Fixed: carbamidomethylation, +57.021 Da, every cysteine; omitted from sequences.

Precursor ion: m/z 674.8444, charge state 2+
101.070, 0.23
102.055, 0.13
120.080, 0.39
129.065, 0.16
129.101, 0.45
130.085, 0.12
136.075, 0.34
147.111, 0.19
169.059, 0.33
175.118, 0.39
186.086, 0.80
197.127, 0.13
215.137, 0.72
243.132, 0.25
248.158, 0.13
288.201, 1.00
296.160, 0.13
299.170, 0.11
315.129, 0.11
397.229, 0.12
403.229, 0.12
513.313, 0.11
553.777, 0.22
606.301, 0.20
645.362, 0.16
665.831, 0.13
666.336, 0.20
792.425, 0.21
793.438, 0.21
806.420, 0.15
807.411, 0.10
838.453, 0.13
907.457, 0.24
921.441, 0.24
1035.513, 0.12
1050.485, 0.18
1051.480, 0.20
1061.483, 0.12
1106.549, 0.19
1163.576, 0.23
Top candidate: EIAQDFKNDLR (very strong, 99%)
Elemental formula: C58H93N17O20
Monoisotopic mass: 1347.6783 Da
Cleavages seen: 8 of 10
Measured neutral mass: 1347.674 Da
Order taken from the database: E1-I2, K7-N8
What each peak is:
175.118,y1
288.201,y2
403.229,y3
645.362,y5
792.425,y6
907.457,y7
1035.513,y8
1106.549,y9
553.777,y9++
243.132,b2
1061.483,b9
296.160,b3-H2O
102.055,a1
215.137,a2
665.831,prec-H2O++
315.129,int AQD
101.070,Q immonium
120.080,F immonium
666.336,prec-H2O++ M+1

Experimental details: The sample: organism: bacterioplankton community (unclassified bacteria); material: seawater, 0.2-3 µm filter fraction (free-living bacteria); setting: coastal North Sea, 1 m depth, spring phytoplankton bloom; time: sampling day 7; time of day: 9 pm (late); fraction: gel slice 19. The peptides come from proteins digested with trypsin. Which instrument and fragmentation? Q Exactive and HCD.